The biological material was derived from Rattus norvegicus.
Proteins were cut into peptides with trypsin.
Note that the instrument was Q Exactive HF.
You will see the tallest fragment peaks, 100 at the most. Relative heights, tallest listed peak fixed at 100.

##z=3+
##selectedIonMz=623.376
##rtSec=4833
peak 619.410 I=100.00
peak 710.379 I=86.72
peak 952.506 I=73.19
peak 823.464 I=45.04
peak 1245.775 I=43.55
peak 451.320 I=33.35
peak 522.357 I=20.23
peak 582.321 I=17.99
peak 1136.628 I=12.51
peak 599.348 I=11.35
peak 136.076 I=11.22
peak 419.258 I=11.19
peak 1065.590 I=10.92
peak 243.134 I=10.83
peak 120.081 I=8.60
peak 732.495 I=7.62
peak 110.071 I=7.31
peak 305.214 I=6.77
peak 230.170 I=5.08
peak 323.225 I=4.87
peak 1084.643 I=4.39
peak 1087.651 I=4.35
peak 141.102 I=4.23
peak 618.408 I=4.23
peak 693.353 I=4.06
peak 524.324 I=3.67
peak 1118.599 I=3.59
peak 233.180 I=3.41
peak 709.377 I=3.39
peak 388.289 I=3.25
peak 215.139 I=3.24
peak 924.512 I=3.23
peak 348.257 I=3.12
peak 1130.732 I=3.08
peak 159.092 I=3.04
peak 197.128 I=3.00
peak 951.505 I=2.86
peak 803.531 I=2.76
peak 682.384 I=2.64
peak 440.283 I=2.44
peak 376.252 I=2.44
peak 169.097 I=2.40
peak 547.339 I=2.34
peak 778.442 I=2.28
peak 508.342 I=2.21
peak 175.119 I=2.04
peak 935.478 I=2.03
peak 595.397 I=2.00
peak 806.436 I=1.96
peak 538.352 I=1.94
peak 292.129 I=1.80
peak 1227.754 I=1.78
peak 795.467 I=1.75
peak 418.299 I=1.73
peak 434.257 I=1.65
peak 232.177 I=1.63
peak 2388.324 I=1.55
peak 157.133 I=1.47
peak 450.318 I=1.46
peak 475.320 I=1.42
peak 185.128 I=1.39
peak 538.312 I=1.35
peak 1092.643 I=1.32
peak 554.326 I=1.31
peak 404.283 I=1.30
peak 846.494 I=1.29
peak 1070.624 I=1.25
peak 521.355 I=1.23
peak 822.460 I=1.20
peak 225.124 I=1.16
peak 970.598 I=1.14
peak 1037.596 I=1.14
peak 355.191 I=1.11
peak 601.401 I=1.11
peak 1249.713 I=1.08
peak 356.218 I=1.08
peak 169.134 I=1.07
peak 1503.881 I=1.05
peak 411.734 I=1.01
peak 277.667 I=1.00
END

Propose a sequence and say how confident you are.
[TMTpro]-NYQLELALPAK[TMTpro] (confident, 99%)

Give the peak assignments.
imm(Y) 136.076, internal-PA-CO 141.102, internal-LA-CO 157.133, internal-PA 169.097, internal-LA 185.128, internal-LE-CO 215.139, internal-LE-H2O 225.124, internal-LE 243.134, internal-YQ 292.129, whole tag 305.214, internal-LEL 356.218, b1 419.258, y1 451.320, y2 522.357, a2 554.326, b2 582.321, y3-H2O 601.401, y3 619.410, a3 682.384, b3-NH3 693.353, b3 710.379, y4 732.495, a4 795.467, y5 803.531, b4-NH3 806.436, b4 823.464, a5 924.512, b5-NH3 935.478, b5 952.506, a6 1037.596, b6 1065.590, b7 1136.628, b8 1249.713

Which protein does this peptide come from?
RNA helicase (Rig1, A0A8I6GKW7), residues 246 to 256; number of other genes with the same peptide: 1.

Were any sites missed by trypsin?
None were missed.

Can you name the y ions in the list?
y1, y2, y3, y4 and y5.